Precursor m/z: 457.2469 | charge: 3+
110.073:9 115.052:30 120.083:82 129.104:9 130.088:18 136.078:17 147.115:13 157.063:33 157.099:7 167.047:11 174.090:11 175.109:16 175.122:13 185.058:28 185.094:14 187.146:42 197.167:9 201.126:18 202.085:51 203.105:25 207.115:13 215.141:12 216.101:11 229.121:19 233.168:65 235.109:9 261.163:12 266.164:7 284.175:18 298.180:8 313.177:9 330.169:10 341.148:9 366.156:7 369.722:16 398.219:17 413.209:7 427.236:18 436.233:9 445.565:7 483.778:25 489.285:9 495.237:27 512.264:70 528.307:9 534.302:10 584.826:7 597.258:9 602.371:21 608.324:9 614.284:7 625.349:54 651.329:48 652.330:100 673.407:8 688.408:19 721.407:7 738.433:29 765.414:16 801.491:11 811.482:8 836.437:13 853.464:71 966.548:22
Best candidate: SNTTIDLLNNHK
Estimated confidence: very high
Mods: none
Theoretical neutral mass: 1368.6997 Da
Share of listed intensity explained: 56%
Backbone bonds with an ion: 10 of 11
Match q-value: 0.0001
Measured neutral mass: 1368.719 Da
Order not shown by the fragments: S1-N2
Peak assignments:
m/z 147.12: y1
m/z 284.18: y2
m/z 398.22: y3
m/z 512.26: y4
m/z 625.35: y5
m/z 313.18: y5++
m/z 738.43: y6
m/z 369.72: y6++
m/z 853.46: y7
m/z 427.24: y7++
m/z 966.55: y8
m/z 483.78: y8++
m/z 534.30: y9++
m/z 584.83: y10++
m/z 202.09: b2
m/z 129.10: y1-H2O
m/z 130.09: y1-NH3
m/z 266.16: y2-H2O
m/z 495.24: y4-NH3
m/z 608.32: y5-NH3
m/z 721.41: y6-NH3
m/z 836.44: y7-NH3
m/z 185.06: b2-NH3
m/z 614.28: b6-H2O
m/z 174.09: a2
m/z 175.11: internal-TT-CO
m/z 185.09: internal-TT-H2O
m/z 187.15: internal-TI-CO
m/z 201.13: internal-ID-CO
m/z 203.11: internal-TT
m/z 215.14: internal-TI
m/z 216.10: internal-NT
m/z 229.12: internal-ID
m/z 330.17: internal-TID
m/z 366.16: internal-NNH
m/z 110.07: imm(H)

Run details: Sample conditions: material: bacterial cells; medium: meat simulation medium; time: exponential growth phase. Digestion enzyme: trypsin. Instrument: Q Exactive HF-X (fragmentation by HCD).